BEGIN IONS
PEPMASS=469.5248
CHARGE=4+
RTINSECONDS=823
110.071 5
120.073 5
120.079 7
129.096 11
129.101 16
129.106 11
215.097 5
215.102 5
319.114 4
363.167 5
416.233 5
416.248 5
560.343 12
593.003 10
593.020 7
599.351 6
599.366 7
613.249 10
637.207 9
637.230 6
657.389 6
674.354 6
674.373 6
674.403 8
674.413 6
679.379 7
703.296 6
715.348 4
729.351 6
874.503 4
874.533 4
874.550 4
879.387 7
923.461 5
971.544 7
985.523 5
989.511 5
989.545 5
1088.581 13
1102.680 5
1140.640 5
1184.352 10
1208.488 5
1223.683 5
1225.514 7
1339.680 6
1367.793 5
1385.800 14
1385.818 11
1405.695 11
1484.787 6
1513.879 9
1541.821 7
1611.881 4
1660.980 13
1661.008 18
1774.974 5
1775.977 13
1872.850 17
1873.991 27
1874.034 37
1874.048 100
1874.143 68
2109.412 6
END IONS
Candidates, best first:
1. VDFKIRTVEINGEKVK	high
PTMs: none | Chemical formula: C84H143N23O25 | Theoretical neutral mass: 1874.0625 Da | Matched intensity: 18% | Bond coverage: 7 of 15 | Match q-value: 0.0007 | Source protein: Ras-related protein Rab-35 (RAB35, Q15286) | Neutral mass: 1874.070 Da
Peak annotations: 120.079 = immonium F | 129.101 = y1-H2O | 215.102 = b2 | 560.343 = y5 | 674.373 = y6 | 1088.581 = b9 | 1367.793 = y12-H2O | 1385.818 = y12 | 1484.787 = b13-NH3 | 1513.879 = y13 | 1611.881 = b14-H2O | 1660.980 = y14 | 1775.977 = y15

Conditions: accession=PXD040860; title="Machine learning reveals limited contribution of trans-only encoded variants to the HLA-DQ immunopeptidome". Origin (species): Homo sapiens. The sample: run type: fraction series; strain: IHW09031; material: HLA-homozygous B lymphoblastoid cells; medium: RPMI with 15% fetal bovine serum and sodium pyruvate; extract: HLA-DQ-bound peptides (SPVL3 antibody affinity eluate); fraction: RP-HPLC fraction 20. Which protease was used? None; the peptides were measured undigested. Spectra from TripleTOF 5600.